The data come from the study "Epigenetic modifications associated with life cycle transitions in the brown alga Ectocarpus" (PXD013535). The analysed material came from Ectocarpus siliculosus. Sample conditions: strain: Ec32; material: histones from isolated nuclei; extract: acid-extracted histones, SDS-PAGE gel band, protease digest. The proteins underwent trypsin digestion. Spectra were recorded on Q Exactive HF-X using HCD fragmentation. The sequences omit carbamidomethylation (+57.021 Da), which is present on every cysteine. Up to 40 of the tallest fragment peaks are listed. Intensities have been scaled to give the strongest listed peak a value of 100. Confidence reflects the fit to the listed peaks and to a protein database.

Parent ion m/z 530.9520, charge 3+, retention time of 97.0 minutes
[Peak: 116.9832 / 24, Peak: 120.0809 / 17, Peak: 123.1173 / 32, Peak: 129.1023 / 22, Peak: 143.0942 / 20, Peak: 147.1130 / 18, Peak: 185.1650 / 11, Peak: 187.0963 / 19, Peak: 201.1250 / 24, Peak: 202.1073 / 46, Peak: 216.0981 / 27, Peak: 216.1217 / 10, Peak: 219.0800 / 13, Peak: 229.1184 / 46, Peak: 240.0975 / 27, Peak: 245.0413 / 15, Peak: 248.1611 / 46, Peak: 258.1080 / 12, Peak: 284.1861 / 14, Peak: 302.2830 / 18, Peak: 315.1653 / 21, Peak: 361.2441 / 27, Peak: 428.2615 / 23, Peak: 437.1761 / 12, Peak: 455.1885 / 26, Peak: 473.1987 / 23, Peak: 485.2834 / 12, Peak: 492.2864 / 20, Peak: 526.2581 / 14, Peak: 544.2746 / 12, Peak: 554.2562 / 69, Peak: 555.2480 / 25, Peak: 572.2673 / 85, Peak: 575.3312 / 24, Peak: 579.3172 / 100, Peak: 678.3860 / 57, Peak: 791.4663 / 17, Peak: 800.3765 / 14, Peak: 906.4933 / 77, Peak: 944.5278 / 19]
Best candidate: EQTNVIDLVSMLTK (prob. 99%)
Mods: none; Formula: C68H119N17O24S; Intensity explained: 69%; Bond coverage: 11 of 13; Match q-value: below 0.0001; Protein match: Thylakoid lumen 15.0 kDa protein (oec?, D8LD75); Protein positions: 111-124; Neutral mass: 1589.834 Da; Order not shown by the fragments: E1-Q2, T3-N4
Peak identities: y1-H2O+ at 129.10 | y1+ at 147.11 | int(ID-CO) at 201.13 | int(TN) at 216.10 | int(SM) at 219.08 | int(ID) at 229.12 | b2-H2O+ at 240.10 | y2+ at 248.16 | b2+ at 258.11 | int(TNV) at 315.17 | y3+ at 361.24 | b4-H2O+ at 455.19 | b4+ at 473.20 | y4+ at 492.29 | a5+ at 544.27 | b5-H2O+ at 554.26 | b5+ at 572.27 | y5+ at 579.32 | y6+ at 678.39 | y7+ at 791.47 | b7+ at 800.38 | y8+ at 906.49